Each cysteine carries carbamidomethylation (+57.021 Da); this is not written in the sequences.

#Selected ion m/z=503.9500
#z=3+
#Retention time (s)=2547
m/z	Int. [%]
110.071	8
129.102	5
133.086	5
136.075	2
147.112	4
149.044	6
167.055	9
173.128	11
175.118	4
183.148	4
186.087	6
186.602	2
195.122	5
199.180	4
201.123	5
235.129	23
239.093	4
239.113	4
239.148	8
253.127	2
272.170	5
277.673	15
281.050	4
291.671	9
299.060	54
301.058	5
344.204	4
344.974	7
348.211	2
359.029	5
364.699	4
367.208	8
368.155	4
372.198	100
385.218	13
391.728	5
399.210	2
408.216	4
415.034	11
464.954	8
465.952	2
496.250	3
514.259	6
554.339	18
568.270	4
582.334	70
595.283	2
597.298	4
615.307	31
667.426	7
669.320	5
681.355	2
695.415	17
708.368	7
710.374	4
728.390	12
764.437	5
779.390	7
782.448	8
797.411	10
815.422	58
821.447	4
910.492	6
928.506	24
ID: RSQPLISLTEHTK (99%)
Modified residues: none; Chemical formula: C65H112N20O21; Precursor error: -1.9 ppm; Intensity explained: 71%; Taxon: Homo sapiens; Observed mass: 1508.828 Da
Ion assignments: {"110.071": "imm(H)", "129.102": "y1-H2O", "147.112": "y1", "173.128": "internal IS-CO", "186.602": "b3^2", "201.123": "internal IS", "235.129": "b4^2", "239.113": "internal HT", "291.671": "b5^2", "344.204": "a3", "348.211": "b6^2", "364.699": "y6^2", "367.208": "y3-H2O", "368.155": "internal TEH", "372.198": "b3", "385.218": "y3", "391.728": "b7^2", "399.210": "y7-H2O^2", "408.216": "y7^2", "496.250": "y4-H2O", "514.259": "y4", "554.339": "a5", "582.334": "b5", "597.298": "y5-H2O", "615.307": "y5", "667.426": "a6", "695.415": "b6", "710.374": "y6-H2O", "728.390": "y6", "764.437": "b7-H2O", "782.448": "b7", "797.411": "y7-H2O", "815.422": "y7", "910.492": "y8-H2O", "928.506": "y8"}

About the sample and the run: Biological source: Homo sapiens. Digestion protease: trypsin. Fragmentation technique: HCD.